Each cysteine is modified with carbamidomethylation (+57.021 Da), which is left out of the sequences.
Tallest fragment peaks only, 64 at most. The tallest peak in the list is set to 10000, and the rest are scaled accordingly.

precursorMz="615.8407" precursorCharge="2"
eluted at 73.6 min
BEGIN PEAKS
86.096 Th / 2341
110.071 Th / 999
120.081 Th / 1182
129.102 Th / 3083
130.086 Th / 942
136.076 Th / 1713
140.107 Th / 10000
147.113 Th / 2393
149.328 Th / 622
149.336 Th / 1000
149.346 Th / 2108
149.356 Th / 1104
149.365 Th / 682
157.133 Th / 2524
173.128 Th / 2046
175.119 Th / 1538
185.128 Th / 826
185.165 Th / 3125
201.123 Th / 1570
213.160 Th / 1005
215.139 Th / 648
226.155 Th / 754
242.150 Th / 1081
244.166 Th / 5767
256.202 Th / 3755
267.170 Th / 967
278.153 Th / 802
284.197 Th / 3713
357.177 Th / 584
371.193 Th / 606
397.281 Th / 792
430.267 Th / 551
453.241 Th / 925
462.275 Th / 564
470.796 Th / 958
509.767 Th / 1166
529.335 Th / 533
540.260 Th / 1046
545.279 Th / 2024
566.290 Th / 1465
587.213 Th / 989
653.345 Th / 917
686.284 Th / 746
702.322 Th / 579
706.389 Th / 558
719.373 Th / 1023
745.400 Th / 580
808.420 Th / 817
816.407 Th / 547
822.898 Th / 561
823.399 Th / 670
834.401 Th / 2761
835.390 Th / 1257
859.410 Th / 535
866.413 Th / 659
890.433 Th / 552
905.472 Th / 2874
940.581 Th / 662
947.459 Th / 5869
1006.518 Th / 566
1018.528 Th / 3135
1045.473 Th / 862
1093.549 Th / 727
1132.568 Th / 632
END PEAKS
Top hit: LVK[Propionyl]DQEALMK
Match confidence: fairly high, 90%
Modifications: propionylation on K3; Chemical formula: C54H95N13O17S; Error: -1.7 ppm; Explained intensity: 23%; Bond coverage: 6 of 9; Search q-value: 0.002; Protein match: Myb-binding protein 1A (MYBBP1A, Q9BQG0); Location: 149-158; Observed mass: 1229.667 Da; Order taken from the database: L1-V2, Q5-E6, A7-L8
Assigned peaks: y8 = 1018.528; a2 = 185.165; y1-H2O = 129.102; y7 = 834.401; y1 = 147.113; L/I immonium = 86.096; y8++ = 509.767; y6 = 719.373; b2 = 213.160; y1-NH3 = 130.086; y2 = 278.153; b3 = 397.281; y4 = 462.275

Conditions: Organisms in this study: Escherichia coli and Homo sapiens. Experimental condition: strain: A549; material: cells; treatment: no fixation; dose: 1 mM labeling reagent; time: 30 min labeling; medium: Ham's F-12K with 10% FBS. The proteins had been digested by trypsin. Tandem mass spectra were obtained on Orbitrap Eclipse by means of HCD fragmentation.